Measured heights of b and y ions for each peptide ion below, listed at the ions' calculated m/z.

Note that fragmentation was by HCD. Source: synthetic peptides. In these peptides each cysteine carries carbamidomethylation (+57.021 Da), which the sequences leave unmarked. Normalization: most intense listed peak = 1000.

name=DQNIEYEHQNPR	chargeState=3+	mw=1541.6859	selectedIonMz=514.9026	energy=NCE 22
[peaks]
244.093 ... 260 "b2"
272.172 ... 10 "y2"
326.170 ... 20 "y5++"
358.136 ... 70 "b3"
386.215 ... 10 "y3"
390.691 ... 30 "y6++"
471.220 ... 40 "b4"
472.223 ... 160 "y7++"
514.273 ... 40 "y4"
536.744 ... 400 "y8++"
593.286 ... 270 "y9++"
650.307 ... 1000 "y10++"

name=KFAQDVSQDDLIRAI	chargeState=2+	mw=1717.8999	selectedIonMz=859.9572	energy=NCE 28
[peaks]
276.171 ... 231 "b2"
347.208 ... 231 "b3"
359.240 ... 308 "y3"
475.266 ... 77 "b4"
585.408 ... 385 "y5"
590.293 ... 385 "b5"
689.362 ... 385 "b6"
700.435 ... 308 "y6"
758.891 ... 385 "b13++"
794.410 ... 231 "b14++"
795.910 ... 154 "y14++"
815.462 ... 231 "y7"
943.521 ... 231 "y8"
1019.479 ... 231 "b9"
1030.553 ... 1000 "y9"
1129.621 ... 461 "y10"
1134.506 ... 231 "b10"
1244.648 ... 461 "y11"
1372.707 ... 231 "y12"
1443.744 ... 385 "y13"
1590.812 ... 77 "y14"

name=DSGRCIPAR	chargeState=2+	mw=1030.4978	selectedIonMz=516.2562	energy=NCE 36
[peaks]
175.119 ... 320 "y1"
203.066 ... 20 "b2"
343.209 ... 290 "y3"
416.189 ... 70 "b4"
456.293 ... 80 "y4"
458.743 ... 1000 "y8++"
576.219 ... 60 "b5"
616.324 ... 200 "y5"
689.304 ... 140 "b6"
857.393 ... 100 "b8"

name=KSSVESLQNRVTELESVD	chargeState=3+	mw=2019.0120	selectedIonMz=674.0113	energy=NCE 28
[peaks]
134.045 ... 147 "y1"
233.113 ... 221 "y2"
320.145 ... 59 "y3"
449.188 ... 29 "y4"
531.277 ... 29 "b5"
565.302 ... 59 "b10++"
614.836 ... 103 "b11++"
618.309 ... 44 "b6"
645.320 ... 118 "y11++"
665.360 ... 177 "b12++"
729.881 ... 838 "b13++"
731.393 ... 29 "b7"
786.423 ... 676 "b14++"
850.944 ... 750 "b15++"
891.431 ... 29 "y8"
894.460 ... 1000 "b16++"
943.995 ... 74 "b17++"

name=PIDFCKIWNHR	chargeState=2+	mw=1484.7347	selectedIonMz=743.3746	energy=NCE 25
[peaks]
175.119 ... 347 "y1"
211.144 ... 116 "b2"
312.178 ... 158 "y2"
326.171 ... 411 "b3"
426.221 ... 253 "y3"
473.239 ... 179 "b4"
507.259 ... 63 "y7++"
580.793 ... 421 "y8++"
612.300 ... 663 "y4"
633.270 ... 158 "b5"
638.306 ... 1000 "y9++"
694.848 ... 337 "y10++"
725.384 ... 589 "y5"
761.365 ... 274 "b6"
853.479 ... 337 "y6"
874.449 ... 326 "b7"
1013.510 ... 274 "y7"
1060.528 ... 158 "b8"
1160.578 ... 284 "y8"
1174.571 ... 105 "b9"
1275.605 ... 358 "y9"
1311.630 ... 168 "b10"